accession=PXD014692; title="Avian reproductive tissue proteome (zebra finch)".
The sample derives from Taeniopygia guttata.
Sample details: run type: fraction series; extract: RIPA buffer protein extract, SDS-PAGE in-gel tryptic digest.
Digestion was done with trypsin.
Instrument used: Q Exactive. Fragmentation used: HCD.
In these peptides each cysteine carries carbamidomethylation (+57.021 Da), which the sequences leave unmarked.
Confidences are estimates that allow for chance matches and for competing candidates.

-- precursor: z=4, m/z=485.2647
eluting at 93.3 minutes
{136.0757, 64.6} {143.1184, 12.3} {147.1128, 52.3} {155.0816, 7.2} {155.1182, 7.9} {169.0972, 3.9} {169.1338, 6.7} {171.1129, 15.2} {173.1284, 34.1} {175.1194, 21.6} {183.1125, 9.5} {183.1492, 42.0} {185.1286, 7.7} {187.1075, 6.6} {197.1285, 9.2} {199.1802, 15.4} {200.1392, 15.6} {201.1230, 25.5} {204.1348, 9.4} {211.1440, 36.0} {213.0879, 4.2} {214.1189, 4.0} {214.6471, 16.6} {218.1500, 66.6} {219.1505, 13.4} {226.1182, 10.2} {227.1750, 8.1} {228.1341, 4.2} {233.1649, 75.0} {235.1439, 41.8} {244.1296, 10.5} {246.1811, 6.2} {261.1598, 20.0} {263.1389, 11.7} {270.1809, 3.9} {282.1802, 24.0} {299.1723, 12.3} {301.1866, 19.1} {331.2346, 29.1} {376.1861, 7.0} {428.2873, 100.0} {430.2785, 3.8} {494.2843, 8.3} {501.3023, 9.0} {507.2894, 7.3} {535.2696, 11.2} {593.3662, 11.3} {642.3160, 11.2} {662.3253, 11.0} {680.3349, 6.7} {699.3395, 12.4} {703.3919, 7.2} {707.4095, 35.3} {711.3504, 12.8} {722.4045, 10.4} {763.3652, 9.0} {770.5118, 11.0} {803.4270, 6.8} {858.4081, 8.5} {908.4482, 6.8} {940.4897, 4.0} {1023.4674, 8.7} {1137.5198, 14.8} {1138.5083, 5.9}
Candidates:
* FIDKEGIHEVDNIPLAK 99%
PTMs: none; Chemical formula: C88H140N22O27; Mass error: +2.0 ppm; Bond coverage: 11 of 16; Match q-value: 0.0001; Protein's organism: Taeniopygia guttata; Measured neutral mass: 1937.030 Da; Residues whose order the peaks leave open: F1-I2, K4-I7, V10-D11
Assignments:
{136.0757, 64.6}[unknown] {143.1184, 12.3}[unknown] {147.1128, 52.3}[y1+] {155.0816, 7.2}[unknown] {155.1182, 7.9}[unknown] {169.0972, 3.9}[unknown] {169.1338, 6.7}[unknown] {171.1129, 15.2}[unknown] {173.1284, 34.1}[unknown] {175.1194, 21.6}[unknown] {183.1125, 9.5}[unknown] {183.1492, 42.0}[unknown] {185.1286, 7.7}[unknown] {187.1075, 6.6}[unknown] {197.1285, 9.2}[unknown] {199.1802, 15.4}[unknown] {200.1392, 15.6}[y2-H2O+] {201.1230, 25.5}[y2-NH3+] {204.1348, 9.4}[unknown] {211.1440, 36.0}[unknown] {213.0879, 4.2}[unknown] {214.1189, 4.0}[unknown] {214.6471, 16.6}[y4++] {218.1500, 66.6}[y2+] {219.1505, 13.4}[unknown] {226.1182, 10.2}[unknown] {227.1750, 8.1}[unknown] {228.1341, 4.2}[unknown] {233.1649, 75.0}[a2+] {235.1439, 41.8}[unknown] {244.1296, 10.5}[b4-NH3++] {246.1811, 6.2}[unknown] {261.1598, 20.0}[b2+] {263.1389, 11.7}[unknown] {270.1809, 3.9}[unknown] {282.1802, 24.0}[int. PLA] {299.1723, 12.3}[unknown] {301.1866, 19.1}[unknown] {331.2346, 29.1}[y3+] {376.1861, 7.0}[b3+] {428.2873, 100.0}[y4+] {430.2785, 3.8}[unknown] {494.2843, 8.3}[unknown] {501.3023, 9.0}[unknown] {507.2894, 7.3}[unknown] {535.2696, 11.2}[b9++] {593.3662, 11.3}[unknown] {642.3160, 11.2}[b11++] {662.3253, 11.0}[unknown] {680.3349, 6.7}[unknown] {699.3395, 12.4}[b12++] {703.3919, 7.2}[unknown] {707.4095, 35.3}[unknown] {711.3504, 12.8}[unknown] {722.4045, 10.4}[unknown] {763.3652, 9.0}[unknown] {770.5118, 11.0}[unknown] {803.4270, 6.8}[b7+] {858.4081, 8.5}[unknown] {908.4482, 6.8}[unknown] {940.4897, 4.0}[b8+] {1023.4674, 8.7}[unknown] {1137.5198, 14.8}[unknown] {1138.5083, 5.9}[unknown]